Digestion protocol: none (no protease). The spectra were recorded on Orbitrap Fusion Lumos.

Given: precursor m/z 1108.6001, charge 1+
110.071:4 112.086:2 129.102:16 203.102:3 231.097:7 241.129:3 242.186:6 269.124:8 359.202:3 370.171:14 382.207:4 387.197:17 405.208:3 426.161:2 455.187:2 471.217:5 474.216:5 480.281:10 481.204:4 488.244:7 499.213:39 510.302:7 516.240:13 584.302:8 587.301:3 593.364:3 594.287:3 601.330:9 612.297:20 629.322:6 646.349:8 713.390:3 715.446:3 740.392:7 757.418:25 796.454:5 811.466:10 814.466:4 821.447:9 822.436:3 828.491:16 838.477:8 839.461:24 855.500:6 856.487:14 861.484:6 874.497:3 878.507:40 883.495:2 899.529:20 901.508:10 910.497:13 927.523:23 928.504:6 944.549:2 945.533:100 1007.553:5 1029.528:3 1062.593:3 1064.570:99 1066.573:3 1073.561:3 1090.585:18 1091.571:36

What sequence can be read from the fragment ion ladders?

The precursor is at m/z 1108.6001, its charge is 1+, and its neutral mass is 1107.593 Da.

y series (read from the C-terminus; start 19.018, water plus a proton):
y 480.281: +461.263 = a gap that this step does not resolve
y 593.364: +113.083 = L/I
y 878.507: +285.143 = a gap (could be E + R, or V + W, in either order)
y 1007.553: +129.046 = E
Gap from the last y ion to MH+: 101.05 = T

Start at 1.007 (a proton) and follow the b series from the N-terminus:
b2 231.097: +230.090 = a gap (could be E + T, or M + V, in either order)
b3 387.197: +156.100 = R
b4 516.240: +129.043 = E
b5 629.322: +113.082 = L/I
b6 757.418: +128.096 = K
b7 856.487: +99.069 = V
b8 927.523: +71.036 = A
Remainder from the last b ion to MH+ minus water: 163.07 = Y

Peptide: TERELKVAY | calculated mass: 1107.592 Da. These steps cannot tell L from I.

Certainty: secure, 99%
Fragment annotation: y7 (878.507) | b4-NH3 (499.213) | precursor-NH3 (1091.571) | b6 (757.418) | b7-NH3 (839.461) | b8 (927.523) | a8 (899.529) | b5-NH3 (612.297) | precursor-H2O (1090.585) | b3 (387.197) | a7 (828.491) | b7 (856.487) | b4 (516.240) | b8-NH3 (910.497) | y4 (480.281) | a5 (601.330) | b7-H2O (838.477) | b2 (231.097) | b6-NH3 (740.392) | a4 (488.244) | b5 (629.322) | int(LK) (242.186) | y7-NH3 (861.484) | y8 (1007.553) | a3 (359.202) | a2 (203.102) | y5 (593.364) | imm R-NH3 (112.086)